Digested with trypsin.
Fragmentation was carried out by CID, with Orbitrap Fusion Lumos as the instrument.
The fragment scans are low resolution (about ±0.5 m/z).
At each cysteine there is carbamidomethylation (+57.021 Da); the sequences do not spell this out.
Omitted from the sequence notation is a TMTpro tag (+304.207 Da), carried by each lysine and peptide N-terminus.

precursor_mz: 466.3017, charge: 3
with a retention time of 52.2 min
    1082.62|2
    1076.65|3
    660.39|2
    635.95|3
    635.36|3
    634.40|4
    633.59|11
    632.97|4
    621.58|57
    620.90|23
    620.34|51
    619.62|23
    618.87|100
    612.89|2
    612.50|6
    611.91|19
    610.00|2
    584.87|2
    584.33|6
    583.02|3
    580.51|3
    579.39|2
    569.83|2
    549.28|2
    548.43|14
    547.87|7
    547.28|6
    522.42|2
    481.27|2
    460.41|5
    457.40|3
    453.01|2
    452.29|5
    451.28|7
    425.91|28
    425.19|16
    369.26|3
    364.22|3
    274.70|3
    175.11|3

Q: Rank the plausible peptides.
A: MIARLGK, fairly confident, 95%

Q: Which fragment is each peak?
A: [(621.58, "y(3)"), (620.34, "b(3)"), (425.19, "y(5)^2"), (451.28, "y(1)"), (460.41, "p-H2O^3")]

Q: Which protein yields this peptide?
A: Deoxyhypusine synthase (DHPS, P49366), residues 206 to 212.

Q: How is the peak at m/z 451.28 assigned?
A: At m/z 451.28 the ion is y(1), which denotes the last residue (K), charge 1+.

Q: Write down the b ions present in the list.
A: b3.